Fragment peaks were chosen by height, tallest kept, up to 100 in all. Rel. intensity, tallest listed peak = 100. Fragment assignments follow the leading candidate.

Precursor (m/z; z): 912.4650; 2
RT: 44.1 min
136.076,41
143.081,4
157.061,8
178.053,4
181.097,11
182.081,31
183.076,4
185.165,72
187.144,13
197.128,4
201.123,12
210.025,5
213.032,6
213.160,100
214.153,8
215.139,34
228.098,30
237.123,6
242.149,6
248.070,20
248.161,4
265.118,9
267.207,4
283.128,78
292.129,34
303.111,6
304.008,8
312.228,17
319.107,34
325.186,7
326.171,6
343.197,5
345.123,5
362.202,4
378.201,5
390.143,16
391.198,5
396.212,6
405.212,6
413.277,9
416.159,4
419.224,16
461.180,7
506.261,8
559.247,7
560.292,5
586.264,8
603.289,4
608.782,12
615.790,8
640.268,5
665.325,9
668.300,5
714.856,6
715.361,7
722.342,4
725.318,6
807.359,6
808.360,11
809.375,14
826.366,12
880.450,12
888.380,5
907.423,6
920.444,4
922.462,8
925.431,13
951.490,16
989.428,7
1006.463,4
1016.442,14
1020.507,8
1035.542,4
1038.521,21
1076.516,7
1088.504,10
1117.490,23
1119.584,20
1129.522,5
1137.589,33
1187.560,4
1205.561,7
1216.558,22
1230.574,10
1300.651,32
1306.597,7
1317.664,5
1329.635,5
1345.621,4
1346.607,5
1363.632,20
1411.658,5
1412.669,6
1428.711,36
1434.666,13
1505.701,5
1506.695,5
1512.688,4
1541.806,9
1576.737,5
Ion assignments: y1 +Y (182.08), y2 +T (283.13), y3 +I (396.21), y13 (1411.66), y14 +T (1512.69), b2 +LV (213.16), b3 +V (312.23), b4 +T (413.28), b9 (880.45), b10 +A (951.49), b11 +S (1038.52), b12 +V (1137.59), b13 +Y (1300.65), b14 +Q (1428.71), b14^2 (714.86), b15 +I (1541.81), y2-18 (265.12), y3-18 (378.20), y4-18 (506.26), b11-18 (1020.51), b12-18 (1119.58), b12-18^2 (560.29), a2 (185.17), internal IT-28 (187.14), internal IT-18 (197.13), internal VT (201.12), internal QI-28 (214.15), internal IT (215.14), internal QI (242.15), internal YQ (292.13), internal QIT-18 (325.19), internal QIT (343.20), internal VYQ (391.20), internal YQI (405.21), imm(Y) (136.08), b14^2 M+1 (715.36), y13 M+1 (1412.67)
What it could be:
  LVVTGSGEHASVYQITY: 99%
Error: +2.9 ppm
Precursor neutral mass: 1822.915 Da
Residues the ladder does not order: L1-V2, G5-H9

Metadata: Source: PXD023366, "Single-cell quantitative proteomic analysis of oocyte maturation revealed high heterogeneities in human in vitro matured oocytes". The sample derives from Homo sapiens. Conditions of this sample: material: oocyte (single cell); time: metaphase II; treatment: in vitro maturation. Proteolysis was carried out with trypsin. How were the spectra acquired? On Q Exactive HF, using HCD.